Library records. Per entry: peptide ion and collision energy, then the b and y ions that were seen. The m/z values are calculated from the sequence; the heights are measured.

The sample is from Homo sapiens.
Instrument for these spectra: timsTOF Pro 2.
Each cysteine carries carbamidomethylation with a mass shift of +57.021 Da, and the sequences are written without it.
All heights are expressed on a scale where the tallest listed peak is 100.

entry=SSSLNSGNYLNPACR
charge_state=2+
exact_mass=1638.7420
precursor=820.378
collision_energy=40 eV
|| MZ || Intensity || assignment ||
|| 375.187 || 28 || b4 ||
|| 406.187 || 57 || y3 ||
|| 489.230 || 31 || b5 ||
|| 503.239 || 58 || y4 ||
|| 617.282 || 60 || y5 ||
|| 730.366 || 100 || y6 ||
|| 893.430 || 29 || y7 ||
|| 910.390 || 21 || b9 ||
|| 1007.473 || 37 || y8 ||
|| 1064.494 || 41 || y9 ||
|| 1137.517 || 56 || b11 ||
|| 1151.526 || 31 || y10 ||
|| 1265.569 || 33 || y11 ||

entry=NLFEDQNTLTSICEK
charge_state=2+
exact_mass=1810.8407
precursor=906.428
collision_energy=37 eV
|| MZ || Intensity || assignment ||
|| 375.203 || 70 || b3 ||
|| 436.186 || 67 || y3 ||
|| 504.245 || 40 || b4 ||
|| 549.270 || 17 || y4 ||
|| 619.272 || 35 || b5 ||
|| 636.302 || 100 || y5 ||
|| 737.350 || 62 || y6 ||
|| 850.434 || 23 || y7 ||
|| 861.374 || 31 || b7 ||
|| 951.482 || 25 || y8 ||
|| 962.421 || 35 || b8 ||
|| 1065.525 || 37 || y9 ||
|| 1075.505 || 36 || b9 ||
|| 1176.553 || 27 || b10 ||
|| 1193.583 || 22 || y10 ||
|| 1308.610 || 28 || y11 ||
|| 1437.653 || 32 || y12 ||
|| 1584.721 || 33 || y13 ||

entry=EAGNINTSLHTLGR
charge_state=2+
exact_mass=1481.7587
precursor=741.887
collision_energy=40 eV
|| MZ || Intensity || assignment ||
|| 372.151 || 45 || b4 ||
|| 446.272 || 68 || y4 ||
|| 485.235 || 21 || b5 ||
|| 583.331 || 68 || y5 ||
|| 599.278 || 30 || b6 ||
|| 696.415 || 14 || y6 ||
|| 783.447 || 35 || y7 ||
|| 884.495 || 27 || y8 ||
|| 900.442 || 23 || b9 ||
|| 998.538 || 100 || y9 ||
|| 1037.501 || 19 || b10 ||
|| 1111.622 || 5 || y10 ||
|| 1138.549 || 43 || b11 ||
|| 1282.686 || 33 || y12 ||

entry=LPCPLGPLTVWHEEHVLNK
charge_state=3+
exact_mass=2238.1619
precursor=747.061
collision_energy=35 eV
|| MZ || Intensity || assignment ||
|| 371.175 || 38 || b3 ||
|| 468.228 || 46 || b4 ||
|| 473.308 || 81 || y4 ||
|| 596.299 || 52 || y9²⁺ ||
|| 610.367 || 50 || y5 ||
|| 638.333 || 47 || b6 ||
|| 645.833 || 48 || y10²⁺ ||
|| 750.887 || 23 || b13²⁺ ||
|| 801.425 || 100 || y13²⁺ ||
|| 829.936 || 73 || y14²⁺ ||
|| 868.452 || 56 || y7 ||
|| 883.938 || 70 || b15²⁺ ||
|| 886.478 || 56 || y15²⁺ ||
|| 933.472 || 15 || b16²⁺ ||
|| 935.005 || 93 || y16²⁺ ||
|| 949.518 || 19 || b9 ||
|| 990.014 || 58 || b17²⁺ ||
|| 1005.511 || 60 || y8 ||
|| 1015.020 || 44 || y17²⁺ ||
|| 1047.036 || 93 || b18²⁺ ||
|| 1063.546 || 53 || y18²⁺ ||
|| 1191.591 || 40 || y9 ||

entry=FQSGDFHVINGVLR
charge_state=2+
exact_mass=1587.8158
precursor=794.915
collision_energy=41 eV
|| MZ || Intensity || assignment ||
|| 276.134 || 25 || b2 ||
|| 288.203 || 12 || y2 ||
|| 363.166 || 21 || b3 ||
|| 387.271 || 12 || y3 ||
|| 420.188 || 14 || b4 ||
|| 444.293 || 25 || y4 ||
|| 535.215 || 18 || b5 ||
|| 558.336 || 64 || y5 ||
|| 671.420 || 100 || y6 ||
|| 682.283 || 19 || b6 ||
|| 770.488 || 72 || y7 ||
|| 819.342 || 35 || b7 ||
|| 907.547 || 55 || y8 ||
|| 918.410 || 16 || b8 ||
|| 1031.495 || 17 || b9 ||
|| 1054.616 || 21 || y9 ||
|| 1145.537 || 13 || b10 ||
|| 1169.643 || 5 || y10 ||
|| 1202.559 || 7 || b11 ||
|| 1226.664 || 20 || y11 ||
|| 1313.696 || 22 || y12 ||
|| 1414.711 || 6 || b13 ||
|| 1441.755 || 3 || y13 ||

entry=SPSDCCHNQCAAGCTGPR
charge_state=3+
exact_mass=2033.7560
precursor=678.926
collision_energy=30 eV
|| MZ || Intensity || assignment ||
|| 185.092 || 26 || b2 ||
|| 329.193 || 25 || y3 ||
|| 387.151 || 20 || b4 ||
|| 422.639 || 27 || b7²⁺ ||
|| 430.241 || 18 || y4 ||
|| 475.203 || 47 || y9²⁺ ||
|| 539.232 || 18 || y10²⁺ ||
|| 543.690 || 33 || b9²⁺ ||
|| 547.182 || 12 || b5 ||
|| 590.271 || 44 || y5 ||
|| 596.253 || 34 || y11²⁺ ||
|| 623.705 || 28 || b10²⁺ ||
|| 647.293 || 100 || y6 ||
|| 659.224 || 35 || b11²⁺ ||
|| 664.783 || 56 || y12²⁺ ||
|| 694.742 || 34 || b12²⁺ ||
|| 707.212 || 21 || b6 ||
|| 718.330 || 48 || y7 ||
|| 744.798 || 23 || y13²⁺ ||
|| 789.367 || 47 || y8 ||
|| 803.268 || 15 || b14²⁺ ||
|| 824.813 || 41 || y14²⁺ ||
|| 844.271 || 19 || b7 ||
|| 882.303 || 40 || b16²⁺ ||
|| 882.327 || 36 || y15²⁺ ||
|| 925.843 || 84 || y16²⁺ ||
|| 949.398 || 48 || y9 ||
|| 958.314 || 18 || b8 ||
|| 974.369 || 41 || y17²⁺ ||
|| 1077.456 || 14 || y10 ||
|| 1191.499 || 10 || y11 ||
|| 1317.441 || 30 || b11 ||
|| 1328.558 || 2 || y12 ||
|| 1488.589 || 9 || y13 ||